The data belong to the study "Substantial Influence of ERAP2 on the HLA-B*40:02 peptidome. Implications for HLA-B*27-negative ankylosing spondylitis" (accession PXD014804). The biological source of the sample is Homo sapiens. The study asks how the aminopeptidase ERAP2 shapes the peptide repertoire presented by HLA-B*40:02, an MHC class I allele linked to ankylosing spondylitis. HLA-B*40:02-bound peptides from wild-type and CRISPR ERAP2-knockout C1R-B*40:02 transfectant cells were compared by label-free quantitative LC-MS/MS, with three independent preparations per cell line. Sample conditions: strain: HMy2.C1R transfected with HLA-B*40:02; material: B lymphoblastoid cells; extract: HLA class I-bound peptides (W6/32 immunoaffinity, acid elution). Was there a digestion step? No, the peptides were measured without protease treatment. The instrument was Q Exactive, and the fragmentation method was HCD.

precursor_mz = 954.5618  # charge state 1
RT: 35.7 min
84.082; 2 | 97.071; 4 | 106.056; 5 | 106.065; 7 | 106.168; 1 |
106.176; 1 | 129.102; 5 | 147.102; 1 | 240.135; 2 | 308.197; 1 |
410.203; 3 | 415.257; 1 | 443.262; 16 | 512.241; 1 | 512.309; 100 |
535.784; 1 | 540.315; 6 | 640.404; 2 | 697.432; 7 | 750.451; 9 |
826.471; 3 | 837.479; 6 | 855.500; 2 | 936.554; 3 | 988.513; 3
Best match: KEGKPPISV
Confidence: 99%
Modifications: none; Molecular formula: C43H75N11O13; Mass error: -0.1 ppm; Matched intensity: 81%; Taxon: Homo sapiens
Annotation:
ion	m/z
Imm-K-NH3	84.08
int PPI	308.20
y4	415.26
b4	443.26
y5	512.31
b5	540.32
y6	640.40
y7	697.43
b7	750.45
y8	826.47
b8	837.48
prec-H2O	936.55